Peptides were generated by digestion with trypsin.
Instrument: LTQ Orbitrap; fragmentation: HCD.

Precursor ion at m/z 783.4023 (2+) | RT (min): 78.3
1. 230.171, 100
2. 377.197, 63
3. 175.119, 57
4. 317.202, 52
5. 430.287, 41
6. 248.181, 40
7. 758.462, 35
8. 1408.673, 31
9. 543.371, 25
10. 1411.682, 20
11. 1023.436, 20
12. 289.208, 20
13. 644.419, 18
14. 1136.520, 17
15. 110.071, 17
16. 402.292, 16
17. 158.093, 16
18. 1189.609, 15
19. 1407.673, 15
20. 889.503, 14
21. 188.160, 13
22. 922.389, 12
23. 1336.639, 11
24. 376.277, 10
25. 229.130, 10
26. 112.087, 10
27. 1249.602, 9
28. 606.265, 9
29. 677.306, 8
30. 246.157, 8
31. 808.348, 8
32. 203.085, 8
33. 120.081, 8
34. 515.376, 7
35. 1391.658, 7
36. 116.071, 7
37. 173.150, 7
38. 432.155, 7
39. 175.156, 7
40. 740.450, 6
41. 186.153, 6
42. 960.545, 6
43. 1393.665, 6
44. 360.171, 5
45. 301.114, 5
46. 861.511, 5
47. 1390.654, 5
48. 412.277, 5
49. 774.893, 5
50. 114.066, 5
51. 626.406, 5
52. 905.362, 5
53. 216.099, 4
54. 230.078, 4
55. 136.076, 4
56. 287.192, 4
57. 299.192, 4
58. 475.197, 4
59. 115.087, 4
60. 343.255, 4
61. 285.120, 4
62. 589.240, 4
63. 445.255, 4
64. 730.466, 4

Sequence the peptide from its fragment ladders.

Charge 2+ and m/z 783.4023 put the neutral mass of the precursor at 1564.790 Da.

y series read C-terminus first; origin at water plus a proton (19.018):
y1 175.119: +156.101 = R
y2 246.157: +71.038 = A
y3 377.197: +131.040 = M
y ion 606.265: +229.068 = a gap, perhaps D + N
y ion 677.306: +71.041 = A
y ion 808.348: +131.042 = M
y ion 922.389: +114.041 = N
y ion 1023.436: +101.047 = T
y ion 1136.520: +113.084 = L/I
y ion 1249.602: +113.082 = L/I
Mass difference, last y ion to MH+: 316.20 = S with the terminal +229.16

b series, read from the N-terminus, starting from a proton (1.007):
b1 317.202: +316.195 = S with the terminal +229.16
b2 430.287: +113.085 = L/I
b3 543.371: +113.084 = L/I
b4 644.419: +101.048 = T
b5 758.462: +114.043 = N
b6 889.503: +131.041 = M
b7 960.545: +71.042 = A
b ion 1189.609: +229.064 = a gap, perhaps D + N
(MH+ - H2O) less the final b ion: 358.18 = a stretch of undetermined residues

What the steps support is [+229.1629]-SLLTNMA{229.064}MAR; they leave the rest open. L stands for leucine or isoleucine, which have the same mass.

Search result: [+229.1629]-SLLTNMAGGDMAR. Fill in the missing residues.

The gap of 229.064 is GGD, calculated 229.070.
The peptide's calculated mass is 1564.790 Da.

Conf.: confident, 99%
Ion assignments:
- R-NH3 immonium, 112.09
- y1-NH3, 158.09
- y1, 175.12
- internal MA, 203.09
- internal TN, 216.10
- y2-NH3, 229.13
- internal GGD, 230.08
- tag ion, 230.17
- y2, 246.16
- a1, 289.21
- internal AGGD, 301.11
- b1, 317.20
- y3-NH3, 360.17
- y3, 377.20
- a2, 402.29
- b2-H2O, 412.28
- b2, 430.29
- y4-NH3, 475.20
- a3, 515.38
- b3, 543.37
- y6-NH3, 589.24
- y6, 606.27
- b4-H2O, 626.41
- b4, 644.42
- y7, 677.31
- a5, 730.47
- b5-H2O, 740.45
- b5, 758.46
- parent-NH3²⁺, 774.89
- y8, 808.35
- a6, 861.51
- b6, 889.50
- y9-NH3, 905.36
- y9, 922.39
- b7, 960.55
- y10, 1023.44
- y11, 1136.52
- b10, 1189.61
- y12, 1249.60